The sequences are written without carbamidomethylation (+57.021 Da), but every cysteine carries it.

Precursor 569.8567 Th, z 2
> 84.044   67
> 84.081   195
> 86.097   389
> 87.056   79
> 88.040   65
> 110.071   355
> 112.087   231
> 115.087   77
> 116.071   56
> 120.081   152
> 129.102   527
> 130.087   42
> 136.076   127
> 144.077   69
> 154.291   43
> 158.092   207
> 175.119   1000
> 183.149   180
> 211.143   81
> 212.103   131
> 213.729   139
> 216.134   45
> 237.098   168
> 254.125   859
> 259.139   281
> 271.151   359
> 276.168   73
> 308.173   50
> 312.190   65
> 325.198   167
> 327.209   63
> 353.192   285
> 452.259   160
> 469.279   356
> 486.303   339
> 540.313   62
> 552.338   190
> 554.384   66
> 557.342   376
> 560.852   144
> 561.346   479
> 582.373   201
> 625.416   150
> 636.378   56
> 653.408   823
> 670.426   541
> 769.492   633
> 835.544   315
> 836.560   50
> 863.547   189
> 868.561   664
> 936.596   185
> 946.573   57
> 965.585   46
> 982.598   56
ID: NRVVLAPLTR [99%]
PTMs: none
Chemical formula: C50H91N17O13
Theoretical neutral mass: 1137.6982 Da
Precursor mass error: +0.5 ppm
Matched intensity: 70%
Backbone bonds with an ion: 7 of 9
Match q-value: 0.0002
Protein match: NADH:flavin oxidoreductase/NADH oxidase (HYPDE_36258, N0B7B5)
Stretches of unproven order: N1-R2, P7-L8
Peaks accounted for:
86.097	immonium L/I
87.056	a1
112.087	immonium R-NH3
158.092	y1-NH3
175.119	y1
183.149	internal-PL-CO
211.143	internal-PL
254.125	b2-NH3
259.139	y2-NH3
271.151	b2
276.168	y2
312.190	internal-PLT
327.209	b6^2
353.192	b3-NH3
452.259	b4-NH3
486.303	y4
540.313	y5-NH3
557.342	y5
560.852	parent-H2O^2
561.346	parent-NH3^2
582.373	b5
625.416	a6
636.378	b6-NH3
653.408	b6
670.426	y6
769.492	y7
863.547	b8
868.561	y8

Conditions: Sampled organism(s): Hyphomicrobium sp. MC8b. Protease: trypsin. Instrument = Q Exactive HF.